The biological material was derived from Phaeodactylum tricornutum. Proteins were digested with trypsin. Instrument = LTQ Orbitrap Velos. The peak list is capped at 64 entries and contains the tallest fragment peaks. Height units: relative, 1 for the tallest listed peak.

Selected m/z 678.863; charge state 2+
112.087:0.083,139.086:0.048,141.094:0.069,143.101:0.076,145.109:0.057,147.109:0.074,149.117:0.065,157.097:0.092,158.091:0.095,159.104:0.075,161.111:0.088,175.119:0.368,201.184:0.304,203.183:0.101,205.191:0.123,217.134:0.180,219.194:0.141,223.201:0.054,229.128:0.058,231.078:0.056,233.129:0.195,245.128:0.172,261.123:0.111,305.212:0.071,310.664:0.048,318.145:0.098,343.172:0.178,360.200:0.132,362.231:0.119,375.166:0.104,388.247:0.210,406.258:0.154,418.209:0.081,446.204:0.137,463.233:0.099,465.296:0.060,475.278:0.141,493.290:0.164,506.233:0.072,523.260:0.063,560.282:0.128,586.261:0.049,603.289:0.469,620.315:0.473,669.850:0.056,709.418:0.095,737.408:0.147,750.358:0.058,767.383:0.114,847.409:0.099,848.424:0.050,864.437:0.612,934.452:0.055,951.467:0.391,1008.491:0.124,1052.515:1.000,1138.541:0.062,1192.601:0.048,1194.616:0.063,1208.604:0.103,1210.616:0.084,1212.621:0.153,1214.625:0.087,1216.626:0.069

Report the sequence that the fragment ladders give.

Charge 2+ and m/z 678.863 put the neutral mass of the precursor at 1355.711 Da.

y ladder, starting at 19.018 for water plus a proton, read from the C-terminus:
y1 175.119: +156.101 = R
y? 360.200: +185.081 = a gap that may be A + N, or G + Q (this step gives no order)
y? 523.260: +163.060 = Y
y? 620.315: +97.055 = P
y? 767.383: +147.068 = F
y? 864.437: +97.054 = P
y? 951.467: +87.030 = S
Going from the last y ion to the whole peptide (MH+): 405.25 = T with the terminal +304.21

Here is the b series, read from the N-terminus and starting from a proton (1.007):
b1 406.258: +405.251 = T with the terminal +304.21
b2 493.290: +87.032 = S
b4 737.408: +244.118 = a gap that may be F + P, or L/I + M (this step gives no order)

Putting the steps together: [+304.2054]-TSPFPY(185.081 Da)R. This is not a full sequence.

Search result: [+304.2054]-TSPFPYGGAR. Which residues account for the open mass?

GGA accounts for the 185.081 gap (calc. 185.080).
Whole peptide: calculated 1355.714 Da, measured 1355.711.

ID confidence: secure, 99%
Ions assigned:
m/z 864.437: y8
m/z 620.315: y6
m/z 603.289: y6-NH3
m/z 951.467: y9
m/z 175.119: y1
m/z 233.129: int PY-CO
m/z 217.134: int PF-CO
m/z 343.172: y4-NH3
m/z 245.128: int PF
m/z 493.290: b2
m/z 406.258: b1
m/z 737.408: b4
m/z 475.278: b2-H2O
m/z 446.204: int PYGGA
m/z 360.200: y4
m/z 767.383: y7
m/z 261.123: int PY
m/z 375.166: int PYGG
m/z 847.409: y8-NH3
m/z 318.145: int PYG
m/z 709.418: a4
m/z 158.091: y1-NH3
m/z 112.087: imm(R-NH3)
m/z 506.233: y5-NH3
m/z 305.212: cleaved tag
m/z 523.260: y5
m/z 465.296: a2
m/z 750.358: y7-NH3
m/z 229.128: y2-NH3
m/z 669.850: prec-H2O²⁺
m/z 934.452: y9-NH3
m/z 310.664: y6²⁺